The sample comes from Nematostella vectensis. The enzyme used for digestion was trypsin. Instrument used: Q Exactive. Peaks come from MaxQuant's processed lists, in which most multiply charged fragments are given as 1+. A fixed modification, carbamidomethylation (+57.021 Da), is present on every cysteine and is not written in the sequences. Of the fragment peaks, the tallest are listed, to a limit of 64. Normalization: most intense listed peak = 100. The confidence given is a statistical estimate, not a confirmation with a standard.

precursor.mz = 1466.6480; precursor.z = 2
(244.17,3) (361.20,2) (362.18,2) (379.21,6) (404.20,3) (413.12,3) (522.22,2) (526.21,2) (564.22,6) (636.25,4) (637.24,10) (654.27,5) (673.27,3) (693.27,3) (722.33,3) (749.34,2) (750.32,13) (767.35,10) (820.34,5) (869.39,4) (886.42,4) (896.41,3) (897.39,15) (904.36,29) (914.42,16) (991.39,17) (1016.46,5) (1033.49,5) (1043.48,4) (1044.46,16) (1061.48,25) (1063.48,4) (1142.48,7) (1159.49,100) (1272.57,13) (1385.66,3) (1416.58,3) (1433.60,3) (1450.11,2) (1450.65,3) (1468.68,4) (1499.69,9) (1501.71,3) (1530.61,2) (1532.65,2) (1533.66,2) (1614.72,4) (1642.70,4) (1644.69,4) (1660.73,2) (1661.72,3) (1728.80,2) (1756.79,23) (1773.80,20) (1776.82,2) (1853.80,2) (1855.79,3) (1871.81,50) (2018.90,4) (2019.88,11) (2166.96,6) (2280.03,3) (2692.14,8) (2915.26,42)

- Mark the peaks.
  244.17 y2
404.20 y3
564.22 y4
693.27 y5
904.36 y7
991.39 y8
1159.49 y10
1272.57 y11
1385.66 y12
1499.69 y13
1614.72 y14
1871.81 y16
379.21 b3
654.27 b5
767.35 b6
914.42 b7
1061.48 b8
1433.60 b11
1660.73 b13
1773.80 b14
361.20 b3-18
362.18 b3-17
522.22 b4-17
636.25 b5-18
637.24 b5-17
749.34 b6-18
750.32 b6-17
896.41 b7-18
897.39 b7-17
1043.48 b8-18
1044.46 b8-17
1416.58 b11-17
1530.61 b12-17
1642.70 b13-18
1756.79 b14-17
886.42 a7
1033.49 a8
413.12 internal HCD
526.21 internal IHCD

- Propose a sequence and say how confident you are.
  QIHCDLFFPCDNLLPASPNECCPK - very high, 99%

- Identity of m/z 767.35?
  The peak at m/z 767.35 is b6: the first 6 residues (QIHCDL), charge 1+.

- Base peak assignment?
  The annotation at m/z 1159.49 is y10, which stands for the last 10 residues (PASPNECCPK), charge 1+.

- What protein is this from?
  VWFC domain-containing protein (NEMVEDRAFT_v1g203613, A7RXH8), residues 190 to 213.